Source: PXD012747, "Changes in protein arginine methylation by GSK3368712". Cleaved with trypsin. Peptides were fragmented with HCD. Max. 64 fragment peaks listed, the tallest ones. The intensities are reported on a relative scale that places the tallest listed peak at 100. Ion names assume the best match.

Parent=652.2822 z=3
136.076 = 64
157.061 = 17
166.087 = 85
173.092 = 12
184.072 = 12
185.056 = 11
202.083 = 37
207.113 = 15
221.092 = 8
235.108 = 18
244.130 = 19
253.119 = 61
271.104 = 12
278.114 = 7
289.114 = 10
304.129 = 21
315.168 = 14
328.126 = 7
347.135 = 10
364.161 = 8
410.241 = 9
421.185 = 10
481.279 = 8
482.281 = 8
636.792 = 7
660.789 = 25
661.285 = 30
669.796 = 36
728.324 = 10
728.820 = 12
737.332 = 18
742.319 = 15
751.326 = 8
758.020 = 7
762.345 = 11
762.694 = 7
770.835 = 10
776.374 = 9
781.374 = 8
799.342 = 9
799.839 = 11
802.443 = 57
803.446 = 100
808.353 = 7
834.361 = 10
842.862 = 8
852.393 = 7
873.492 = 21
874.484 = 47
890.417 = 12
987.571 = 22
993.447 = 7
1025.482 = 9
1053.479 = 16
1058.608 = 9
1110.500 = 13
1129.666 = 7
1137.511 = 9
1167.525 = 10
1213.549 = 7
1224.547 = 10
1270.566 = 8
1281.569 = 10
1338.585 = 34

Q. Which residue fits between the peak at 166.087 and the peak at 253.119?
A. They sit 87.032 apart, and that matches serine (S) (residue mass 87.032).

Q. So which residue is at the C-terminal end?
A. F (phenylalanine).

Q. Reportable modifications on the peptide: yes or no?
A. Reportable modification: yes; methylation on R7.

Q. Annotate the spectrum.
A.
- y1, 166.09
- y2, 253.12
- b2, 202.08
- b3, 289.11
- b7, 776.37
- b9, 890.42
- b10, 1053.48
- b11, 1110.50
- b12, 1167.53
- b13, 1224.55
- b14, 1281.57
- b15, 1338.59
- b15++, 669.80
- b16++, 751.33
- b18++, 808.35
- y2-H2O, 235.11
- b2-H2O, 184.07
- b2-NH3, 185.06
- b3-H2O, 271.10
- b4-H2O, 328.13
- b15-H2O++, 660.79
- b15-NH3++, 661.29
- b16-H2O++, 742.32
- b17-H2O++, 770.84
- b18-H2O++, 799.34
- b18-NH3++, 799.84
- b19-H2O++, 842.86
- a10, 1025.48
- int GY, 221.09
- int GGY, 278.11
- imm. Y, 136.08

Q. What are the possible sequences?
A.
- SNSGPYR(me)GGYGGGGGYGGSSF	high, 99%

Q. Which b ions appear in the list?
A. b2, b3, b7, b9, b10, b11, b12, b13, b14, b15, b16 and b18.

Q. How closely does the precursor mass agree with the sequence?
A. m/z (calc) = 652.2820; error = +0.3 ppm.